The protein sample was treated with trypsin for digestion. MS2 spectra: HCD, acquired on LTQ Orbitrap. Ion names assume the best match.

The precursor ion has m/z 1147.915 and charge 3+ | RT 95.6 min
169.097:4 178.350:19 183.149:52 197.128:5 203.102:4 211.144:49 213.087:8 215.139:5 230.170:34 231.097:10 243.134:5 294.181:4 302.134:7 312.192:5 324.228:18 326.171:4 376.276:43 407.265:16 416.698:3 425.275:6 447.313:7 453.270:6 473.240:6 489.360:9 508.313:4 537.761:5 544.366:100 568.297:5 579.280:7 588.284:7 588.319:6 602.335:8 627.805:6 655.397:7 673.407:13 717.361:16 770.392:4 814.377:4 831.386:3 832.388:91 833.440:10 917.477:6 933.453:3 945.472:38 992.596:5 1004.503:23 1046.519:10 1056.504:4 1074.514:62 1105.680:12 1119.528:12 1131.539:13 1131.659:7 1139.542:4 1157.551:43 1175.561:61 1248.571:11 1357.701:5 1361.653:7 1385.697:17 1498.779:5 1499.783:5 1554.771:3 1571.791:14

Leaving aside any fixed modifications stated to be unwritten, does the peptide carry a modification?
Yes, this peptide carries acetylation on the N-terminus, a TMT 6/10/11-plex tag on K3, carbamidomethylation on C23 and a TMT 6/10/11-plex tag on K27.

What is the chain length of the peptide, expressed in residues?
Number of residues: 27.

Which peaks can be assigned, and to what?
376.276 [y1] | 447.313 [y2] | 544.366 [y3] | 673.407 [y4] | 833.440 [y5] | 1004.503 [y7] | 1119.528 [y8] | 1248.571 [y9] | 1361.653 [y10] | 1571.791 [y12] | 602.335 [b3] | 717.361 [b4] | 832.388 [b5] | 416.698 [b5(2+)] | 945.472 [b6] | 473.240 [b6(2+)] | 1074.514 [b7] | 537.761 [b7(2+)] | 1175.561 [b8] | 588.284 [b8(2+)] | 1385.697 [b10] | 1498.779 [b11] | 655.397 [y4-H2O] | 1554.771 [y12-NH3] | 814.377 [b5-H2O] | 1056.504 [b7-H2O] | 1157.551 [b8-H2O] | 579.280 [b8-H2O(2+)] | 627.805 [b9-H2O(2+)] | 917.477 [a6] | 1046.519 [a7] | 1357.701 [a10] | 169.097 [internal AP] | 183.149 [internal PL-CO] | 197.128 [internal LT-H2O] | 203.102 [internal ET-CO] | 211.144 [internal PL] | 213.087 [internal ET-H2O] | 215.139 [internal LT] | 231.097 [internal ET] | 243.134 [internal IE] | 294.181 [internal TPL-H2O] | 302.134 [internal TEA] | 312.192 [internal TPL] | 324.228 [internal PLL] | 425.275 [internal TPLL] | 453.270 [internal PILE] | 568.297 [internal PILED] | 588.319 [internal DK[TMT6plex]D] | 230.170 [whole tag] | 1499.783 [b11 M+1]

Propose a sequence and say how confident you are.
[Acetyl]-SDK[TMT6plex]DDIETPLLTEAAPILEDGNC[Carbamidomethyl]EPAK[TMT6plex]
Estimated confidence: 0.99